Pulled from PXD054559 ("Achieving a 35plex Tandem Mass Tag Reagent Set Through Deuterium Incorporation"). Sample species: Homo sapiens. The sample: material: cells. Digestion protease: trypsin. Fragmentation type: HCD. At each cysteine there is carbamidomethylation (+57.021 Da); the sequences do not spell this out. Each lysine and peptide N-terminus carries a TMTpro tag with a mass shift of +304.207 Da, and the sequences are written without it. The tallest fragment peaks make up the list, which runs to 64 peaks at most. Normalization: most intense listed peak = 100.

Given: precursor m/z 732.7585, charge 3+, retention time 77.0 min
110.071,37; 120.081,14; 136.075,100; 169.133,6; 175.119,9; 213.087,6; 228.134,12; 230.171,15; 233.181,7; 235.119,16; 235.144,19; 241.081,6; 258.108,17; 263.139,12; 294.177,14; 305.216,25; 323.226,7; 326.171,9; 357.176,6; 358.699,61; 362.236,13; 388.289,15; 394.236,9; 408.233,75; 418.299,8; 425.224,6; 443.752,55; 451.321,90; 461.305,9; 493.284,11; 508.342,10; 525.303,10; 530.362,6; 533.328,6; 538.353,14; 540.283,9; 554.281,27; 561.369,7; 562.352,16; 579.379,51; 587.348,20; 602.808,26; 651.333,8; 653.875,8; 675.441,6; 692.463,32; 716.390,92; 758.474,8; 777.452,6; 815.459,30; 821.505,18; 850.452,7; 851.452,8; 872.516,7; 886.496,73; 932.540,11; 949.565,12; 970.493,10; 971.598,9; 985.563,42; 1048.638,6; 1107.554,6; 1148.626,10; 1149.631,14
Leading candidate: GPQEVAVYVQELQK
Probability correct: 99%
Elemental formula: C87[13C]14H164N20[15N]4O29 | Calculated mass: 2195.2447 Da | Mass error: +4.1 ppm | Source protein: Early endosome antigen 1 (EEA1, Q15075) | Species: Homo sapiens | Precursor neutral mass: 2195.254 Da
Fragment assignments: Y immonium at 136.08, b4 at 716.39, y1 at 451.32, b6 at 886.50, y2 at 579.38, b7 at 985.56, y3 at 692.46, b5 at 815.46, tag ion at 305.22, b3 at 587.35, VY-CO internal at 235.14, y4 at 821.51, QE internal at 258.11, y2-NH3 at 562.35, b1 at 362.24, VY internal at 263.14, VQ internal at 228.13, y5 at 949.57, y5-NH3 at 932.54, b8 at 1148.63, y2-H2O at 561.37, QEV internal at 357.18, y6 at 1048.64, y3-NH3 at 675.44